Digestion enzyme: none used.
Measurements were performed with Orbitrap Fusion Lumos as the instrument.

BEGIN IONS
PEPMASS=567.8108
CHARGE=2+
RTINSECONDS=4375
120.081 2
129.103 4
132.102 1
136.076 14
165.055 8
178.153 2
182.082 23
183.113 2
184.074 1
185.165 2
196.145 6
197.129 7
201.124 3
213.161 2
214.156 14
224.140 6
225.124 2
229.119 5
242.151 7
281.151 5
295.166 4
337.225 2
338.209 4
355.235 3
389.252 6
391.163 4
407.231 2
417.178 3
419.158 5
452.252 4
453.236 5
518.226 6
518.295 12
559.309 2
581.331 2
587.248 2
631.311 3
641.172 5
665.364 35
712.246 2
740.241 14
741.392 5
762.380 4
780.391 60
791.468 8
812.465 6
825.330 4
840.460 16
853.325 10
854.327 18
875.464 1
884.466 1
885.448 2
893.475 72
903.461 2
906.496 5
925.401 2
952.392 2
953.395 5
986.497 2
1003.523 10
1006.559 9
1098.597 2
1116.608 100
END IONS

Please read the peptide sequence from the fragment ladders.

Precursor m/z 567.8108 at 2+ works out to 1133.607 Da neutral mass.

y series, C-terminal end first, starting from the mass of water plus a proton (19.018):
y1 132.102: +113.084 = L/I
y3 389.252: +257.150 = a gap (could be E + K, or R + T, in either order)
y4 518.295: +129.043 = E
y5 665.364: +147.069 = F
y6 780.391: +115.027 = D
y7 893.475: +113.084 = L/I
y8 1006.559: +113.084 = L/I
From the final y ion to the whole peptide (MH+): 128.06 = Q

In the b series, reading runs from the N-terminus and begins at a proton (1.007):
b2 242.151: +241.144 = a gap (could be L/I + Q, in either order)
b3 355.235: +113.084 = L/I
b 1003.523: +648.288 = a gap of unknown composition
Delta mass, final b ion to full peptide (MH+ minus water): 113.08 = L/I

These steps get as far as QLLDFE{257.150}L, leaving the gaps open. L is written for L/I.

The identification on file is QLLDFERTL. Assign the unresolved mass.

257.150 = RT (calculated 257.149)
Whole peptide: calculated 1133.608 Da, measured 1133.607.

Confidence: 0.99
Assignments: {"120.081": "Imm-F", "132.102": "y1", "201.124": "int(LD-CO)", "214.156": "a2", "224.140": "b2-H2O", "225.124": "b2-NH3", "229.119": "int(LD)", "242.151": "b2", "337.225": "b3-H2O", "338.209": "b3-NH3", "355.235": "b3", "389.252": "y3", "452.252": "b4-H2O", "453.236": "b4-NH3", "518.295": "y4", "665.364": "y5", "762.380": "y6-H2O", "780.391": "y6", "875.464": "y7-H2O", "884.466": "b7-H2O", "885.448": "b7-NH3", "893.475": "y7", "986.497": "b8-NH3", "1003.523": "b8", "1006.559": "y8"}